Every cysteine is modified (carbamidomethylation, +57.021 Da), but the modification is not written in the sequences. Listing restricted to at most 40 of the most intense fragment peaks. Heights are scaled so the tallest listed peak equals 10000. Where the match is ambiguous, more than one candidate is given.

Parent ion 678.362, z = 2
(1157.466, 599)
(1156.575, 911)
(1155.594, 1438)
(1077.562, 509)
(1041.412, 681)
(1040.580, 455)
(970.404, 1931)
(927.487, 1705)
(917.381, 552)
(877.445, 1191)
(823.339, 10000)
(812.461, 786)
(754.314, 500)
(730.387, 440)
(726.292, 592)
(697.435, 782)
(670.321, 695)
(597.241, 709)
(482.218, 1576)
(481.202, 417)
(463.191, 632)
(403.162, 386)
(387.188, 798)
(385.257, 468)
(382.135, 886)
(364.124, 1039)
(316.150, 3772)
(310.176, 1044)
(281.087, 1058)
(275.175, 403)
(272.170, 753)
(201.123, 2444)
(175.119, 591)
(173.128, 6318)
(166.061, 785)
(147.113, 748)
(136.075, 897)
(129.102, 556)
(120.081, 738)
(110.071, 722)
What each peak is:
175.119	y1
272.170	y2
385.257	y3
697.435	y6
812.461	y7
927.487	y8
1040.580	y9
1155.594	y10
201.123	b2
316.150	b3
173.128	a2
Ranked matches: {"TVDIDDAQILPR": "99%"}
Calculated monoisotopic mass: 1354.7092 Da; Bonds covered: 8 of 11; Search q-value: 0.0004

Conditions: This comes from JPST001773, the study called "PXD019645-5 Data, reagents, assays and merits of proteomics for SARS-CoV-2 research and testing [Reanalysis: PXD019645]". Digestion of the proteins employed trypsin. The data come from Orbitrap Fusion Lumos.